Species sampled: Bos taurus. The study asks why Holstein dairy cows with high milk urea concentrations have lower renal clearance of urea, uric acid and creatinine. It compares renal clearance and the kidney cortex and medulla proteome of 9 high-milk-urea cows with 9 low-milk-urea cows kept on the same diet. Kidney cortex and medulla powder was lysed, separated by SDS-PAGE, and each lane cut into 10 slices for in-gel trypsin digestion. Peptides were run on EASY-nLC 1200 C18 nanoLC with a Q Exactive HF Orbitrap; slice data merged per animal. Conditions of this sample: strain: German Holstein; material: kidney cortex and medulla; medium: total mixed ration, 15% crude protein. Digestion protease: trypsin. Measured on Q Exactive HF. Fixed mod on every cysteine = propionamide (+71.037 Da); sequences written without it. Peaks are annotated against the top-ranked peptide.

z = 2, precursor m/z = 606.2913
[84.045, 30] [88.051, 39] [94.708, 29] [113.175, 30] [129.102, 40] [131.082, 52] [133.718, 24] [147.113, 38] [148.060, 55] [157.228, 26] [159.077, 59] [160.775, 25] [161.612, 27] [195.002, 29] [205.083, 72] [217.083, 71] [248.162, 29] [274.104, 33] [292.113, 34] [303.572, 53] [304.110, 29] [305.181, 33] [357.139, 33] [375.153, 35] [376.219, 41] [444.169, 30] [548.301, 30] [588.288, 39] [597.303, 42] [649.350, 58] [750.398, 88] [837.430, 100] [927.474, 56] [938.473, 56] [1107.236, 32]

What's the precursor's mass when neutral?
1210.568 Da, calculated as (m/z − 1.00728) × 2.

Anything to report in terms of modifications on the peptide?
No modifications to list.

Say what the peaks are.
y1 = 147.113, y2 = 248.162, y3 = 305.181, y4 = 376.219, y6 = 548.301, y7 = 649.350, y8 = 750.398, y9 = 837.430, y10 = 938.473, b2 = 159.077, b3 = 274.104, b4 = 375.153, y1-H2O = 129.102, b4-H2O = 357.139, b5-H2O = 444.169, a2 = 131.082, int DT = 217.083

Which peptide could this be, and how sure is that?
1) ASDTSTTATAGTK (prob. 99%)

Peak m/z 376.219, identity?
The peak at m/z 376.219 comes from y4, that is, the last 4 residues (AGTK), charge 1+.

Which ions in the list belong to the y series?
y1, y2, y3, y4, y6, y7, y8, y9 and y10.

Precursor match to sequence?
m/z (calc) = 606.2911; error = +0.3 ppm.